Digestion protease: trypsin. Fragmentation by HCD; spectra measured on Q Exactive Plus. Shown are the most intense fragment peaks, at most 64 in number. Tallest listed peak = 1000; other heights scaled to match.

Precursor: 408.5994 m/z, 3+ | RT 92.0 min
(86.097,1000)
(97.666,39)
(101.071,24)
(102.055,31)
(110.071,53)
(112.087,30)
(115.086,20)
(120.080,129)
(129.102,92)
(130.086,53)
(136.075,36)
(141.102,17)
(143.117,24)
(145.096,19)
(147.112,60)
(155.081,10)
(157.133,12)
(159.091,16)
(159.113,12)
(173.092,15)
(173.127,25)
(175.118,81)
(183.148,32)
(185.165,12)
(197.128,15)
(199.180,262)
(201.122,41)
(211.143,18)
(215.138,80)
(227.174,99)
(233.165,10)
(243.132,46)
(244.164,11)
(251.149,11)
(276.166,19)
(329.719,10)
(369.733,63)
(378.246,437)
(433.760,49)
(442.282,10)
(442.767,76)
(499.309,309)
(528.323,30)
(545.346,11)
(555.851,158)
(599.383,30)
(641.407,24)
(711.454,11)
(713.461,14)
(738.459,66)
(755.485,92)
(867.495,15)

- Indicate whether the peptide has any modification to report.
  No, nothing to report.

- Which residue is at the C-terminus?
  Arginine, R.

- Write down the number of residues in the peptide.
  The peptide has 10 residues.

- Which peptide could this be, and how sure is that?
  ILLEPLLRTR (prob. 99%)

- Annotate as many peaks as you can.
  imm. L/I: 86.097
imm. E: 102.055
imm. R-NH3: 112.087
y1: 175.118
internal-PL-CO: 183.148
a2: 199.180
internal-PL: 211.143
internal-LE-CO: 215.138
b2: 227.174
internal-LE: 243.132
y2: 276.166
y5²⁺: 329.719
y6-NH3²⁺: 369.733
y6²⁺: 378.246
y7-H2O²⁺: 433.760
y7²⁺: 442.767
y8²⁺: 499.309
y4-NH3: 528.323
y4: 545.346
y9²⁺: 555.851
y5-NH3: 641.407
y6-NH3: 738.459
y6: 755.485
y7-NH3: 867.495

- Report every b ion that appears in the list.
  b2.